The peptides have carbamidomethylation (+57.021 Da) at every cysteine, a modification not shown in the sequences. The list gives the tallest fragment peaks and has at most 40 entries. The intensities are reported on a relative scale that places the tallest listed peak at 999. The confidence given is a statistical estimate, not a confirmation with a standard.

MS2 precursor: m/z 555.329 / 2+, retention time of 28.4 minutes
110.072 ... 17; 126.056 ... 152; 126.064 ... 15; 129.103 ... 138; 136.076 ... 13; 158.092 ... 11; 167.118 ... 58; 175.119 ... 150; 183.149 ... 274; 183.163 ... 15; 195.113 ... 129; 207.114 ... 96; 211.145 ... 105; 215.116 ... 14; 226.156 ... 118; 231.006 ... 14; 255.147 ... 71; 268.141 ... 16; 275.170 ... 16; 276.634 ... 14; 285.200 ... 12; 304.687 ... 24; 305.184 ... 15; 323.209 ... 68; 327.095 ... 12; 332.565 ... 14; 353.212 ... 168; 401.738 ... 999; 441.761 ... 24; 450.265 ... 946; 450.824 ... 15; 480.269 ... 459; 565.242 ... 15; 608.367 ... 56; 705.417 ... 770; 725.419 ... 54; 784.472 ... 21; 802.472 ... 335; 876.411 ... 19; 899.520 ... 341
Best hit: PIPPPKPAHR
Confidence: 0.90
Other possibilities: none in contention
Theoretical neutral mass: 1108.6505 Da
Explained intensity: 87%
Organism: Homo sapiens
Order taken from the database: P1-I2, P7-H9
Assigned peaks: 401.738 is y7 2+, 450.265 is y8 2+, 705.417 is y6, 480.269 is y4, 899.520 is y8, 802.472 is y7, 183.149 is a2, 353.212 is y6 2+, 175.119 is y1, 195.113 is PP internal, 226.156 is PK internal, 211.145 is b2, 323.209 is PPK internal, 167.118 is PP-CO internal, 608.367 is y5, 304.687 is y5 2+, 110.072 is imm(H), 158.092 is y1-NH3

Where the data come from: The sample was prepared from Homo sapiens. Dissociation method: HCD.